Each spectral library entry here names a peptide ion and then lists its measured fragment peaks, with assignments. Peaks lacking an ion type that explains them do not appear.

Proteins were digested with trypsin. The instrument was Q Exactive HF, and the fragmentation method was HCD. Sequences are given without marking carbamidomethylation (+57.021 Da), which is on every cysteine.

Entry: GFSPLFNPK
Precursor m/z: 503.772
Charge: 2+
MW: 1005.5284
- 70.066;57 [immonium P]
- 84.081;20 [immonium K-NH3]
- 86.097;54 [immonium L/I]
- 120.081;84 [immonium F]
- 129.102;16 [y1-H2O]
- 130.086;7 [y1-NH3]
- 147.113;11 [y1]
- 157.097;11 [int. SP-CO]
- 167.081;4 [int. SP-H2O]
- 177.102;100 [a2]
- 183.149;20 [int. PL-CO]
- 185.092;10 [int. SP]
- 205.097;43 [b2]
- 211.144;15 [int. PL]
- 226.154;9 [y2-H2O]
- 244.165;34 [y2]
- 280.165;8 [int. SPL-H2O]
- 292.128;10 [b3]
- 298.176;4 [int. SPL]
- 341.182;9 [y3-NH3]
- 358.210;56 [y3]
- 392.722;7 [y7-H2O++]
- 401.726;5 [y7++]
- 472.257;11 [int. PLFN]
- 618.360;26 [y5]
- 715.413;27 [y6]
- 802.450;10 [y7]
Assignment confidence: high

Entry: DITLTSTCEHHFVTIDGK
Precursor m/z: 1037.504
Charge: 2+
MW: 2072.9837
- 147.113;27 [y1]
- 201.124;75 [a2]
- 204.134;51 [y2]
- 229.118;67 [b2]
- 312.155;92 [b3-H2O]
- 319.162;72 [y3]
- 330.166;100 [b3]
- 425.238;55 [b4-H2O]
- 432.243;27 [y4]
- 533.295;71 [y5]
- 632.363;27 [y6]
- 771.356;28 [b13++]
- 779.423;37 [y7]
- 812.878;16 [b14-H2O++]
- 813.377;29 [b14-H2O++ M+1]
- 872.922;38 [y15++]
- 916.484;46 [y8]
- 1028.983;27 [parent-NH3++]
- 1053.548;39 [y9]
- 1158.506;17 [b10]
- 1295.568;43 [b11]
- 1342.621;17 [y11]
- 1442.644;31 [b12]
- 1443.642;41 [b12 M+1]
- 1530.700;36 [y13]
- 1531.716;38 [y13 M+1]
- 1541.703;35 [b13]
- 1631.739;59 [y14]
Assignment confidence: high

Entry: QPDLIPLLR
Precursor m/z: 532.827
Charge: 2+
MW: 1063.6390
- 84.045;15 [immonium Q-NH3]
- 86.097;100 [immonium L/I]
- 88.040;8 [immonium D]
- 101.071;9 [a1]
- 175.119;31 [y1]
- 183.150;5 [int. IP-CO]
- 208.108;12 [b2-H2O]
- 209.093;12 [b2-NH3]
- 211.144;4 [int. IP]
- 271.176;4 [y2-NH3]
- 323.133;5 [b3-H2O]
- 324.118;27 [b3-NH3]
- 437.204;4 [b4-NH3]
- 481.313;5 [y4-NH3]
- 498.340;70 [y4]
- 523.821;43 [parent-H2O++]
- 549.303;4 [b5-H2O]
- 611.423;10 [y5]
- 724.506;9 [y6]
- 839.527;12 [y7]
Assignment confidence: high

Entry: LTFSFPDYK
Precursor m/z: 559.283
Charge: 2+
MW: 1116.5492
- 84.081;7 [immonium K-NH3]
- 86.097;100 [immonium L/I]
- 120.081;98 [immonium F]
- 129.102;13 [y1-H2O]
- 130.087;5 [y1-NH3]
- 136.076;6 [immonium Y]
- 147.113;10 [y1]
- 187.144;58 [a2]
- 197.128;13 [b2-H2O]
- 207.113;12 [int. FS-CO]
- 213.087;25 [int. PD]
- 215.139;30 [b2]
- 221.128;22 [int. TF-CO]
- 231.113;4 [int. TF-H2O]
- 235.107;9 [int. FS]
- 249.123;5 [int. TF]
- 292.165;6 [y2-H2O]
- 310.176;66 [y2]
- 336.155;4 [int. TFS]
- 344.198;5 [b3-H2O]
- 360.155;8 [int. FPD]
- 376.150;16 [int. PDY]
- 425.202;7 [y3]
- 504.248;8 [y4-H2O]
- 522.256;83 [y4]
- 651.311;4 [y5-H2O]
- 669.323;18 [y5]
- 756.355;26 [y6]
- 903.425;23 [y7]
- 1004.481;6 [y8]
Assignment confidence: high